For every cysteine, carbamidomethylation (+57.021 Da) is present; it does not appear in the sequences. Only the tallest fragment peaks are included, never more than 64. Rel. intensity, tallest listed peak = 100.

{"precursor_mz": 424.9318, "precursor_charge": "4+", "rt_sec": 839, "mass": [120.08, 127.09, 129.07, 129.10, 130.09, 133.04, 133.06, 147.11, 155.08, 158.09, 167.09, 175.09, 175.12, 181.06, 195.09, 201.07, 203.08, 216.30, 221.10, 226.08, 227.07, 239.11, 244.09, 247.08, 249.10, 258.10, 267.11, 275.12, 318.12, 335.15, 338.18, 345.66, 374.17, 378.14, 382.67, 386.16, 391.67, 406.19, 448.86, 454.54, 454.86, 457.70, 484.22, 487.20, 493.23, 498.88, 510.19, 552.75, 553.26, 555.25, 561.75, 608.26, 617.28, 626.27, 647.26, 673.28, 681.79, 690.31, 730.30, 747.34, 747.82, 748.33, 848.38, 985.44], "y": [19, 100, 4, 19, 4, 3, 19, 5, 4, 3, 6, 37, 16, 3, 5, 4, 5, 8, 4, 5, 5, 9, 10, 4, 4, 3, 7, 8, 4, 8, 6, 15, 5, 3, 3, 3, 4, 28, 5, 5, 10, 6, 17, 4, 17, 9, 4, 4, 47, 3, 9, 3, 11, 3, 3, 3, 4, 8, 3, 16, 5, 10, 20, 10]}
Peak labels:
ion	m/z
y1 +R	175.12
y2 +C	335.15
y3 +A	406.19
y4 +F	553.26
y5 +H	690.31
y5++	345.66
y6 +G	747.34
y6++	374.17
y7 +T	848.38
y8 +H	985.44
y8++	493.23
y9++ +H	561.75
y10++ +E	626.27
y12++ +DQ	747.82
y12+++	498.88
b2 +AM	203.08
b12++	681.79
b12+++	454.86
y1-NH3	158.09
y2-NH3	318.12
y8-H2O++	484.22
y9-H2O++	552.75
a2	175.09
internal-GH-CO	167.09
internal-GH	195.09
internal-HT-H2O	221.10
internal-HT	239.11
internal-DQ	244.09
internal-MD	247.08
internal-EH-H2O	249.10
internal-EH	267.11
internal-HH	275.12
internal-DQEH	510.19
Imm-F	120.08
Imm-C(cam)	133.04
Putative peptide: AMDQEHHTGHFACR (confidence 0.99)
Elemental formula: C69H101N25O22S2
Monoisotopic mass: 1695.6994 Da
Share of listed intensity explained: 60%
Bonds covered: 11 of 13
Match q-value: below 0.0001
From protein: Four and A half lim domains (A0A068Y1Z9)
Protein positions: 270-283
Species: Echinococcus multilocularis
Observed mass: 1695.698 Da

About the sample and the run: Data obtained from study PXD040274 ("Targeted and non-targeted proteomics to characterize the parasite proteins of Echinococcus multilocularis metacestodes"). Sample source (organism): Echinococcus multilocularis. Sample conditions: material: metacestode vesicle tissue; method: nanoLC C18, Q Exactive, data-dependent label-free. The proteins underwent trypsin digestion. The experiment used HCD for fragmentation.